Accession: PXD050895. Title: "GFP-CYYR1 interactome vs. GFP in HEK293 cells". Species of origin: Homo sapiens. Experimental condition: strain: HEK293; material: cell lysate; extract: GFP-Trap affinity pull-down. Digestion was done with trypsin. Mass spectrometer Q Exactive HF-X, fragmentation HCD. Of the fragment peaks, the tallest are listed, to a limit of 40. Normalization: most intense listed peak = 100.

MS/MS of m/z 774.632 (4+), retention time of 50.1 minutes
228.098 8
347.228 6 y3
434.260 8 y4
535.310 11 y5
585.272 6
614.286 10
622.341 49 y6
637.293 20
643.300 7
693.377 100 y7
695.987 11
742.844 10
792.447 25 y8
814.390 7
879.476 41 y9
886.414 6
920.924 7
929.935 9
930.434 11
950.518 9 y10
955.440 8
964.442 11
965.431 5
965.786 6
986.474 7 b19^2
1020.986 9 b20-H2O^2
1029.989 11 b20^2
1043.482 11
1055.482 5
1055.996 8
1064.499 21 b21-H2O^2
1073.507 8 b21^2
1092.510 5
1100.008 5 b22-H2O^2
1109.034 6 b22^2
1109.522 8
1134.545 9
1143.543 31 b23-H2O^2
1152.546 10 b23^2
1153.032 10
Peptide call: LSPIIEDSREATHSSGFSGSSASVASTSSIK
P(correct): 90%
PTMs: none
Formula: C129H211N37O51
Calculated mass: 3094.5055 Da
Matched intensity: 64%
Bonds covered: 10 of 30
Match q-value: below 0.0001
Organism: Homo sapiens
Measured neutral mass: 3094.499 Da
Stretches of unproven order: L1-G19, S29-K31